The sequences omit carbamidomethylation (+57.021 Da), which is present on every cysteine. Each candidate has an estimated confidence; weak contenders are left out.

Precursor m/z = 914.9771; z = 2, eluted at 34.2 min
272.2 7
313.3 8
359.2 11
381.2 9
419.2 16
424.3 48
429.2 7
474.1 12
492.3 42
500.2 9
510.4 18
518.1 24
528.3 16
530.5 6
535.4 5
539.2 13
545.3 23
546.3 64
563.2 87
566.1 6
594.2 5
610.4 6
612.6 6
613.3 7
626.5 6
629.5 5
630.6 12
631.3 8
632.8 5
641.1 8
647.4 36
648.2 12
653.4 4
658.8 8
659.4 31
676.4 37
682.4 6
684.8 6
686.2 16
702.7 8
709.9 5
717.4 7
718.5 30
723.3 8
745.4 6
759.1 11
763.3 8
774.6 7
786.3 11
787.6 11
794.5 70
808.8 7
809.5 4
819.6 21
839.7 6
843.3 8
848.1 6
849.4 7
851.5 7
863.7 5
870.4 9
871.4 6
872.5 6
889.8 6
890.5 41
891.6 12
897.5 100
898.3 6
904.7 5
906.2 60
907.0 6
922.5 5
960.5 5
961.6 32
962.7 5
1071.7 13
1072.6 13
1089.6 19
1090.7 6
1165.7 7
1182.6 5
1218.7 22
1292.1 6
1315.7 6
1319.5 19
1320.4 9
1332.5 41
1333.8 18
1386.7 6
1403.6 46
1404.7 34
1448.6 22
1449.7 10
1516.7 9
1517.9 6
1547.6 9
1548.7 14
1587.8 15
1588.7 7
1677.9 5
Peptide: LQALANEQAATAHEVEK[Label:13C(6)]
P(correct): 99%
Modified residues: a heavy SILAC label on K17; Formula: C71[13C]6H127N23O28; Monoisotopic mass: 1827.9422 Da; Error: -1.4 ppm; Share of listed intensity explained: 44%; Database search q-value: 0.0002; Protein: Kinectin 1 (Ktn1, F8VQC7); Residues: 657-673; Species: Mus musculus; Measured neutral mass: 1827.940 Da; Residues whose order the peaks leave open: L1-Q2, E16-K17
Explained peaks:
794.5 → y15++
906.2 → precursor-H2O++
1403.6 → y13
1332.5 → y12
890.5 → y8
647.4 → y5
1404.7 → y13 isotope
961.6 → y9
718.5 → y6
545.3 → y10++
1448.6 → b14
1218.7 → y11
819.6 → y7
1089.6 → y10
510.4 → y4
1587.8 → y15
1072.6 → y10-NH3
1071.7 → y10-H2O
891.6 → y8 isotope
759.1 → y14++
1449.7 → b14 isotope
381.2 → y3
1547.6 → b15
1516.7 → y14
723.3 → b7-NH3
702.7 → y13++
313.3 → b3
1165.7 → b12-NH3
851.5 → b8-NH3
1588.7 → y15 isotope
1386.7 → y13-NH3
1315.7 → y12-NH3
1090.7 → y10 isotope
962.7 → y9 isotope
922.5 → b9-NH3
629.5 → y5-H2O
1182.6 → b12

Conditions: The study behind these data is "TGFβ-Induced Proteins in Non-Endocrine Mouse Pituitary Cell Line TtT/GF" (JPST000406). This one is from Mus musculus. The sample: strain: TtT/GF; material: cultured cells; silac mix: vehicle (light) and SB431542 TGFβ receptor I inhibitor (heavy); fraction: fraction 5. Proteolytic enzyme: trypsin. Analysis was carried out on LTQ Orbitrap. Fragment masses are of low resolution, good to about 0.5 m/z.